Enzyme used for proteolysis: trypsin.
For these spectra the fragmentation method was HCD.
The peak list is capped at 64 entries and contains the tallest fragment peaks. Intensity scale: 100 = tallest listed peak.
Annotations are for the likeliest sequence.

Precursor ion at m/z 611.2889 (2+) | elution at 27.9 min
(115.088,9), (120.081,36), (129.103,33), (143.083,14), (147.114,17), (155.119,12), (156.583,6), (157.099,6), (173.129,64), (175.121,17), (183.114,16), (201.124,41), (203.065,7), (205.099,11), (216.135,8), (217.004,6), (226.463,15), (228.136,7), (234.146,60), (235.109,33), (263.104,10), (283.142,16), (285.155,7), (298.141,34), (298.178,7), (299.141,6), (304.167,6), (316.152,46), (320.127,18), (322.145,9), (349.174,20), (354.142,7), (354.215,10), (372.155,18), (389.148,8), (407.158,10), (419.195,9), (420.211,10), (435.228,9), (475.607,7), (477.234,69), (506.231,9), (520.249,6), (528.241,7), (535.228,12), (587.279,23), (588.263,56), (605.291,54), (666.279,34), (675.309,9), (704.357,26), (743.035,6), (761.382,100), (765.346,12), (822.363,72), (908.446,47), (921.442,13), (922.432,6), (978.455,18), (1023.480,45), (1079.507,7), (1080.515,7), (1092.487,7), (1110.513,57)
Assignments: y1 +R at 175.121 | y4 +MND at 535.228 | y5 +M at 666.279 | y6 +V at 765.346 | y7 +G at 822.363 | y8 +V at 921.442 | y9 +G at 978.455 | y10 +T at 1079.507 | b2 +AA at 143.083 | b4-H2O at 283.142 | a2 at 115.088 | a3 at 216.135 | y10 isotope at 1080.515
Interpretation: AATGVGVMMNDR, confident, 99%
Chemical formula: C48H84N16O17S2
Backbone bonds with an ion: 8 of 11
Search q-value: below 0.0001
Precursor neutral mass: 1220.563 Da
Order not shown by the fragments: M9-D11